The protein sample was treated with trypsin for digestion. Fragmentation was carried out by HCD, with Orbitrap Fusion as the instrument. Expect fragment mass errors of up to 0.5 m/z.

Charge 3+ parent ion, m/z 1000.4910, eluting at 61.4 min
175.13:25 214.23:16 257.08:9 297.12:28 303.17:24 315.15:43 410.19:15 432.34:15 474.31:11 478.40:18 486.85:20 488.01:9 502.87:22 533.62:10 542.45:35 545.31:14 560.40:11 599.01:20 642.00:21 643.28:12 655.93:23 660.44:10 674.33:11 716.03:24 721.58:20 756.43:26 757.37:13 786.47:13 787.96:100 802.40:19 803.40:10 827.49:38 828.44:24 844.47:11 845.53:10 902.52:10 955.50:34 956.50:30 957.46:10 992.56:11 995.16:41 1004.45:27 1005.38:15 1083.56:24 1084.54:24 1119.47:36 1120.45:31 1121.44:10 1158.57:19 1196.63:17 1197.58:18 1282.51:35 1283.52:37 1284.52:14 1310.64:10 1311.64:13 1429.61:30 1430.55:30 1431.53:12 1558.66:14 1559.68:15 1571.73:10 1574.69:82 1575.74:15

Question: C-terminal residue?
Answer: Arginine, written R.

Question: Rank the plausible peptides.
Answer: STIGRQLAQQLNMEFYDSDQEIEKR
Estimated confidence: confident, 99%

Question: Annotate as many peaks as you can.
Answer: 175.13 y1, 303.17 y2, 432.34 y3, 478.40 b9^2, 502.87 y8^2, 542.45 b10^2, 545.31 y4, 560.40 y9^2, 599.01 b11^2, 642.00 y10^2, 643.28 b6, 655.93 b12^2, 674.33 y5, 721.58 b13^2, 756.43 b7, 757.37 b7 13C, 802.40 y6, 803.40 y6 13C, 827.49 b8, 828.44 b8 13C, 902.52 y14^2, 955.50 b9, 1004.45 y8, 1005.38 y8 13C, 1083.56 b10, 1119.47 y9, 1120.45 y9 13C, 1196.63 b11, 1282.51 y10, 1310.64 b12, 1429.61 y11, 1430.55 y11 13C, 1558.66 y12, 1559.68 y12 13C

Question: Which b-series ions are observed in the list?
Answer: b6, b7, b8, b9, b10, b11, b12 and b13.

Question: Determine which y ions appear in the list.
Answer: y1, y2, y3, y4, y5, y6, y8, y9, y10, y11, y12 and y14.

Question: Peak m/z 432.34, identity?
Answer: m/z 432.34 represents y3, namely the last 3 residues (EKR), charge 1+.